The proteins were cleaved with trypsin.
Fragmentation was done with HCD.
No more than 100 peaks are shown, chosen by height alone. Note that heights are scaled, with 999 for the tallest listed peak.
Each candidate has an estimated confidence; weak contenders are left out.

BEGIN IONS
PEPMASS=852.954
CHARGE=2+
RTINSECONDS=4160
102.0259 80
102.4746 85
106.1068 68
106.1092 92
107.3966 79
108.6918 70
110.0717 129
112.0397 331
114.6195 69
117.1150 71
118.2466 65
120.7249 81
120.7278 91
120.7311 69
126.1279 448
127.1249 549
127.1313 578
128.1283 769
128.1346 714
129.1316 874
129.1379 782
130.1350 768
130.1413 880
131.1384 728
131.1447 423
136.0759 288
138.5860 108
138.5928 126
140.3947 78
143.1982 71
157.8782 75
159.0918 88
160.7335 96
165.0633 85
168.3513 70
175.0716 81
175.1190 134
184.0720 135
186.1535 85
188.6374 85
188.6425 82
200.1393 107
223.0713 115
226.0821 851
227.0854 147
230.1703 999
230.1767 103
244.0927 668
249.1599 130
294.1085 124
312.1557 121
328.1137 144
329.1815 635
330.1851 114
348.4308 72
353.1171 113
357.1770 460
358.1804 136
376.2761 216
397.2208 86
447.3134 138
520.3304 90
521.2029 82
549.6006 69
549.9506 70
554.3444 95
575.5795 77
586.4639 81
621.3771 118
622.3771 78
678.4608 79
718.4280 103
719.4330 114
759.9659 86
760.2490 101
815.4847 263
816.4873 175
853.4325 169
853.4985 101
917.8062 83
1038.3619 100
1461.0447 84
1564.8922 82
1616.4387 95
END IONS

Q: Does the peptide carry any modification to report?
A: Modified: yes (acetylation on the N-terminus and a TMT 6/10/11-plex tag on K13).

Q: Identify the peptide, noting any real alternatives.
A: [Acetyl]-SNIYIQEPPTSGK[TMT6plex]
Confidence: 99%
Competing matches: nothing close

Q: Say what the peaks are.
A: 376.2761 y1, 520.3304 y3, 621.3771 y4, 718.4280 y5, 815.4847 y6, 244.0927 b2, 357.1770 b3, 226.0821 b2-H2O, 329.1815 a3, 136.0759 imm(Y), 230.1703 intact tag, 126.1279 reporter ion, 127.1249 reporter ion, 127.1313 reporter ion, 128.1283 reporter ion, 128.1346 reporter ion, 129.1316 reporter ion, 129.1379 reporter ion, 130.1350 reporter ion, 130.1413 reporter ion, 131.1384 reporter ion, 131.1447 reporter ion, 227.0854 b2-H2O isotope, 330.1851 a3 isotope, 358.1804 b3 isotope, 622.3771 y4 isotope, 816.4873 y6 isotope